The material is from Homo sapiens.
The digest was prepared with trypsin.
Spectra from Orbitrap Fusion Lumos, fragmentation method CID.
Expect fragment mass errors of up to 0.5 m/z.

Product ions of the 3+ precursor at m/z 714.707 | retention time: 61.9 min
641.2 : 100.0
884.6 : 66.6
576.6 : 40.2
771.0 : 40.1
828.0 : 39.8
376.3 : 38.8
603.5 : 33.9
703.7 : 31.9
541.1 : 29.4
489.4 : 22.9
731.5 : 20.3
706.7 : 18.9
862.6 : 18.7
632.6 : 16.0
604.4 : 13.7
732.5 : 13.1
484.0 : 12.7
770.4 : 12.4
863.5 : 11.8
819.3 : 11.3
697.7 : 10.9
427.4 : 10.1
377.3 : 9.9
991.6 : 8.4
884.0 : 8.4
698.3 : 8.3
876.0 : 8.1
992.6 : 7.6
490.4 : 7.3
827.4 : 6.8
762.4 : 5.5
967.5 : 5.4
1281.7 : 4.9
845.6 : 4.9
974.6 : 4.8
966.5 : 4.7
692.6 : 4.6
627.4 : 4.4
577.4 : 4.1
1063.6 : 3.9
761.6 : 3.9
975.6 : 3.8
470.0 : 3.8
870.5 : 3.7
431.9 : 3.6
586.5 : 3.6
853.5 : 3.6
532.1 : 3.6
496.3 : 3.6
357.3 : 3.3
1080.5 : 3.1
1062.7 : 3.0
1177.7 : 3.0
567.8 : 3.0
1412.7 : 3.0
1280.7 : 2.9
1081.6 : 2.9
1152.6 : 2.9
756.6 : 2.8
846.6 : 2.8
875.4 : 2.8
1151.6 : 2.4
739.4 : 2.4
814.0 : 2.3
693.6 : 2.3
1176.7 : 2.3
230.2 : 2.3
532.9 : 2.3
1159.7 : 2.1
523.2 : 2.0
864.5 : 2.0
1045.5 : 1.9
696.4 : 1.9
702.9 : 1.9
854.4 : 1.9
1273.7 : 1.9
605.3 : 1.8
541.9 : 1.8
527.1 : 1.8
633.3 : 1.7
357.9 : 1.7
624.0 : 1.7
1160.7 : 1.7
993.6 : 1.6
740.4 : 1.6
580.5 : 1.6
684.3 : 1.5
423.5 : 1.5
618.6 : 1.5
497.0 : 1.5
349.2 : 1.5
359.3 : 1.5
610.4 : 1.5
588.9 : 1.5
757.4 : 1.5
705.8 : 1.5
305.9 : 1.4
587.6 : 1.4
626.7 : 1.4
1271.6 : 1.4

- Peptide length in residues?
  14 amino acid residues.

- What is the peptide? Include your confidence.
  (tmt)-EHNENLNAEMQNLK(tmt)
Probability: 99%

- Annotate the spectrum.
  y1+ (376.3), y1+ M+1 (377.3), b5++ (427.4), y5++ (431.9), b6++ (484.0), y2+ (489.4), y2+ M+1 (490.4), b2+ (496.3), b7++ (541.1), b8++ (576.6), y3-NH3+ (586.5), y3-NH3+ M+1 (587.6), y3+ (603.5), y3+ M+1 (604.4), b9++ (641.2), b10-H2O++ or b10-NH3++ (697.7), b10++ (706.7), y4+ (731.5), b4+ (739.4), b11++ (770.4), b12++ (827.4), y5-NH3+ (845.6), y5-NH3+ M+1 (846.6), b5+ (853.5), b5+ M+1 (854.4), y5+ (862.6), y5+ M+1 (863.5), b6+ (966.5), y6-NH3+ (974.6), y6-NH3+ M+1 (975.6), y6+ (991.6), y7+ (1062.7), b7+ (1080.5), b8+ (1151.6), y8-NH3+ (1159.7), y8-NH3+ M+1 (1160.7), y8+ (1176.7), b9+ (1280.7)

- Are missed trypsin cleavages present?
  Zero missed sites.

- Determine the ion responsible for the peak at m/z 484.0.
  m/z 484.0, ion b6++, the first 6 residues (EHNENL), charge 2+.

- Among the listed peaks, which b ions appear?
  b2, b4, b5, b6, b7, b8, b9, b10, b11 and b12.